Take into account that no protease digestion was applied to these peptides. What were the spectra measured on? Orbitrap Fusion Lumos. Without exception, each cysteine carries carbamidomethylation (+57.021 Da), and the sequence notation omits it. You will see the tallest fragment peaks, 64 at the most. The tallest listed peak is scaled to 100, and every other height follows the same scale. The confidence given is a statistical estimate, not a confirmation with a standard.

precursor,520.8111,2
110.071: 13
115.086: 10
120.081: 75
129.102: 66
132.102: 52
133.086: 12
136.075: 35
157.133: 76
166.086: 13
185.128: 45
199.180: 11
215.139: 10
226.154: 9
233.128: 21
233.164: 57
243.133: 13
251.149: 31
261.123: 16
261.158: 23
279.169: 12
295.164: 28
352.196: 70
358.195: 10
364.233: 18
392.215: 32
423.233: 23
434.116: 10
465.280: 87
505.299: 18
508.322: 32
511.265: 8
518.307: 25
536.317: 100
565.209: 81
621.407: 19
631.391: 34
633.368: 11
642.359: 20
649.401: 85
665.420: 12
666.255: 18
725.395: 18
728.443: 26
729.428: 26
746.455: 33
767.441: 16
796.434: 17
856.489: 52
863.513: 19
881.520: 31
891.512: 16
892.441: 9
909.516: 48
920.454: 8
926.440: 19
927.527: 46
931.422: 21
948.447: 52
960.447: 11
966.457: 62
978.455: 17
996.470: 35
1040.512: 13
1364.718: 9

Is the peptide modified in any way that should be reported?
Negative.

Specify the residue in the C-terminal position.
Leucine or isoleucine (L/I)

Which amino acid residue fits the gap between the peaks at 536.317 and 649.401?
It works out to 113.084, which fits leucine or isoleucine (L/I) (residue mass 113.084).

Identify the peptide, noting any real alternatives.
LATIHLPYL
Estimated confidence: 99%
Other possibilities: n/a

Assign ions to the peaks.
110.07 [H immonium], 132.10 [y1], 136.08 [Y immonium], 157.13 [a2], 185.13 [b2], 215.14 [internal TI], 233.13 [internal PY-CO], 251.15 [internal IH], 261.12 [internal PY], 295.16 [y2], 352.20 [internal TIH], 364.23 [internal IHL], 392.22 [y3], 423.23 [internal ATIH], 465.28 [internal TIHL], 505.30 [y4], 508.32 [a5], 511.27 [internal HLPY], 518.31 [b5-H2O], 536.32 [b5], 621.41 [a6], 631.39 [b6-H2O], 642.36 [y5], 649.40 [b6], 728.44 [b7-H2O], 746.46 [b7], 856.49 [y7], 881.52 [a8], 891.51 [b8-H2O], 909.52 [b8], 927.53 [y8]